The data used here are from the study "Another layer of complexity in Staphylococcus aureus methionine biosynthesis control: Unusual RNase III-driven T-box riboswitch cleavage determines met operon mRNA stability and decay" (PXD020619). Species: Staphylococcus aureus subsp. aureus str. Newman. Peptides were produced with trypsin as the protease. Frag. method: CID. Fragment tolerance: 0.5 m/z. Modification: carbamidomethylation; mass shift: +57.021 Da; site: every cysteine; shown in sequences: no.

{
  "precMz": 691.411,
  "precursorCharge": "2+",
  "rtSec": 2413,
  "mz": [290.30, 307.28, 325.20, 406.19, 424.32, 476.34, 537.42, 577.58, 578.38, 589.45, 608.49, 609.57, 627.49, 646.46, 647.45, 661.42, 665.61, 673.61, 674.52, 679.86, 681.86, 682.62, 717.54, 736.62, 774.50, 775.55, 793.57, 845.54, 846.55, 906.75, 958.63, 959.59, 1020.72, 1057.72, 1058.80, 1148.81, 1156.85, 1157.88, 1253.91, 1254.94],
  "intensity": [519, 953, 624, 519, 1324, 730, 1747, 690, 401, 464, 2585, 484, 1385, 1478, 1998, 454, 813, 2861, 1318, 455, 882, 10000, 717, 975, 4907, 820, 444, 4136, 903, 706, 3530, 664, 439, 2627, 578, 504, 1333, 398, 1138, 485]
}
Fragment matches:
682.62	precursor-H2O²⁺
774.50	y(8)
845.54	y(9)
958.63	y(10)
1057.72	y(11)
608.49	b(6)
647.45	b(7)-H2O
537.42	b(5)
646.46	y(6)
627.49	y(13)²⁺
1156.85	y(12)
424.32	b(4)
1253.91	y(13)
736.62	b(8)
307.28	b(3)-H2O
846.55	y(9) M+1
665.61	b(7)
476.34	y(4)
717.54	y(7)
906.75	b(10)
959.59	y(10) M+1
325.20	b(3)
1058.80	y(11) M+1
1148.81	b(12)
1254.94	y(13) M+1
609.57	b(6) M+1
589.45	y(5)
793.57	b(9)
1020.72	b(11)
1157.88	y(12) M+1
Likeliest peptide: KPVVLAGAGINQSK, probability 99%
PTMs: none; Molecular formula: C61H108N18O18; Monoisotopic mass: 1380.8089 Da; Backbone bonds with an ion: 12 of 13; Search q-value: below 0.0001; Source protein: Acetolactate synthase (ilvB, A0A0H3K9N7); Protein positions: 236-249; Neutral mass: 1380.807 Da; Residues whose order the peaks leave open: S13-K14